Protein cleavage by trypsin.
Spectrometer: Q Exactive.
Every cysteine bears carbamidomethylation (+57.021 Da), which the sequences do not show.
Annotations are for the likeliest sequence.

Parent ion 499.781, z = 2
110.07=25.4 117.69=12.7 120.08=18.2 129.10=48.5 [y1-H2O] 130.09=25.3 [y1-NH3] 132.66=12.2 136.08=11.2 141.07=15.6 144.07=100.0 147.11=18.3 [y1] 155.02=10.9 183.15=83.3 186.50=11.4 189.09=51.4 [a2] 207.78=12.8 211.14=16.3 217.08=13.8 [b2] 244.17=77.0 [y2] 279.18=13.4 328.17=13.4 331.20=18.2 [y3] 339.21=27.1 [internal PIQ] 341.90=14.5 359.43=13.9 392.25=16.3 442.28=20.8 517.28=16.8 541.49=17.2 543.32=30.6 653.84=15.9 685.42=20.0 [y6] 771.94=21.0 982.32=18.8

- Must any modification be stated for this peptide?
  No modification to report.

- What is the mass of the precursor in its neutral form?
  997.547 Da, from (m/z − 1.00728) × 2.

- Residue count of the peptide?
  A total of 9 residues.

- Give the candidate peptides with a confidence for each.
  DTPIQLSPK
Assignment confidence: confident, 99%
Not ruled out: n/a

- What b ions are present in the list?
  b2.